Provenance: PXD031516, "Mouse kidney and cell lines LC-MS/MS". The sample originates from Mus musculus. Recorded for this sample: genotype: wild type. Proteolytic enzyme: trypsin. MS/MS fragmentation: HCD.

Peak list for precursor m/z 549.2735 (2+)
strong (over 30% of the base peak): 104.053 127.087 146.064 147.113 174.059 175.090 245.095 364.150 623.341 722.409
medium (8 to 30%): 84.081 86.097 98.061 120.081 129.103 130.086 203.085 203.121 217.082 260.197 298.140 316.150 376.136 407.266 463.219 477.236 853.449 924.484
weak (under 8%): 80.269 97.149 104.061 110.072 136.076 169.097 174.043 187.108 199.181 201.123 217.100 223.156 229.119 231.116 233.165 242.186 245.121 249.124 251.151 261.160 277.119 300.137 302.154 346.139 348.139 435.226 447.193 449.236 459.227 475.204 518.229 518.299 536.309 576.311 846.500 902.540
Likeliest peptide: [Acetyl]-MAMVSEFLK
Reliability: near certain
Modified residues: acetylation on the N-terminus; Molecular formula: C49H80N10O14S2; Calculated mass: 1096.5297 Da; Error: +2.5 ppm; Cleavages seen: 8 of 8; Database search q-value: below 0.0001; Protein's organism: Mus musculus; Observed mass: 1096.532 Da; Order not shown by the fragments: none
Explained peaks:
84.081 → imm K-NH3
86.097 → imm L/I
104.053 → imm M
120.081 → imm F
129.103 → y1-H2O+
130.086 → y1-NH3+
146.064 → a1+
147.113 → y1+
169.097 → int VS-H2O
174.059 → b1+
175.090 → int AM-CO
187.108 → int VS
203.085 → int AM
203.121 → int MV-CO
217.082 → int SE
217.100 → a2+
231.116 → int MV
233.165 → int FL-CO
242.186 → y2-H2O+
245.095 → b2+
249.124 → int EF-CO
260.197 → y2+
261.160 → int FL
277.119 → int EF
298.140 → int VSE-H2O
302.154 → int AMV
316.150 → int VSE
346.139 → int SEF-H2O
348.139 → a3+
364.150 → int SEF
376.136 → b3+
407.266 → y3+
447.193 → int MVSE
463.219 → int VSEF
475.204 → b4+
477.236 → int SEFL
518.299 → y4-H2O+
536.309 → y4+
623.341 → y5+
722.409 → y6+
853.449 → y7+
924.484 → y8+